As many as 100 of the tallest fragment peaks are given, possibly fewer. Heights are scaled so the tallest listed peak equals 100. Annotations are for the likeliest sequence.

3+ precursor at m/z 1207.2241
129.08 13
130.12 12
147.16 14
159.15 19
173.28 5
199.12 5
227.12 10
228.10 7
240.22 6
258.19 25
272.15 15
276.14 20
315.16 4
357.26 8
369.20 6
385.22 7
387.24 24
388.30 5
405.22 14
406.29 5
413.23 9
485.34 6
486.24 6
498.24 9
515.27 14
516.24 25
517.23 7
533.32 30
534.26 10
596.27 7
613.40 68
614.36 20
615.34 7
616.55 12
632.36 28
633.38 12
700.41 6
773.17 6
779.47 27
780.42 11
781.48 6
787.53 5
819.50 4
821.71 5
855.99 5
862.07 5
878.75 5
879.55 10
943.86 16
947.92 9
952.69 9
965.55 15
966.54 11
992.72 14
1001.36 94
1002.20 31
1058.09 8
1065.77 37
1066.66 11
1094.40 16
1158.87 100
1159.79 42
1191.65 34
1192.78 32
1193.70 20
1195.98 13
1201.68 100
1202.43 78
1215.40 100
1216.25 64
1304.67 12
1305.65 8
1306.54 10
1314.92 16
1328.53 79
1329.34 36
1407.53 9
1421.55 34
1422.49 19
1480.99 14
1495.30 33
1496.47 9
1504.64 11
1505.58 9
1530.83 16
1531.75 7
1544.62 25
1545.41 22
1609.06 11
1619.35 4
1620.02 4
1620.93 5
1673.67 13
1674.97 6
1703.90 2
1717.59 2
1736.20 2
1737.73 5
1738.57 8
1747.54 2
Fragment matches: 147.16 is y1 +K, 276.14 is y2 +E, 405.22 is y3 +E, 533.32 is y4 +Q, 632.36 is y5 +V, 779.47 is y6 +F, 965.55 is y7 +W, 1191.65 is y9 +PE, 1304.67 is y10 +L, 1620.02 is y13 +EGE, 1504.64 is y24^2, 1674.97 is y27^2 +LID, 272.15 is b2 +RD, 385.22 is b3 +L, 498.24 is b4 +I, 613.40 is b5 +D, 616.55 is b10^2, 943.86 is b15^2, 1001.36 is b16^2 +D, 1065.77 is b17^2 +E, 1215.40 is b20^2 +GEL, 1328.53 is b22^2 +PE, 1421.55 is b23^2 +W, 947.92 is b23^3, 1544.62 is b25^2 +FV, 258.19 is y2-H2O, 387.24 is y3-H2O, 515.27 is y4-H2O, 516.24 is y4-NH3, 357.26 is a3, 129.08 is a1 or y1-H2O, 1094.40 is b18^2 or y8, 1158.87 is b19^2 or b28^3, 1201.68 is prec-H2O^3, 159.15 is imm W, 406.29 is y3 13C, 517.23 is y4-NH3 13C, 534.26 is y4 13C, 633.38 is y5 13C, 780.42 is y6 13C, 966.54 is y7 13C, 1192.78 is y9 13C, 1305.65 is y10 13C
Proposed peptide: RDLIDNSFNRYTFNEDEGELPEWFVQEEK (99%)
Precursor mass error: -1.0 ppm | Matched intensity: 62% | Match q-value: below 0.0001 | Measured neutral mass: 3618.650 Da | Order not shown by the fragments: R1-D2, N6-R10, Y11-E15, G18-E19, P21-E22

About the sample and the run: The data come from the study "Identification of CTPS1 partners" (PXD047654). This sample is of Homo sapiens origin. Recorded for this sample: strain: HEK293T; material: cells; extract: GFP-Trap immunoprecipitate, on-bead tryptic digest. Digestion was done with trypsin. Instrument: Orbitrap Fusion; fragmentation: HCD. The fragment scans are low resolution (about ±0.5 m/z).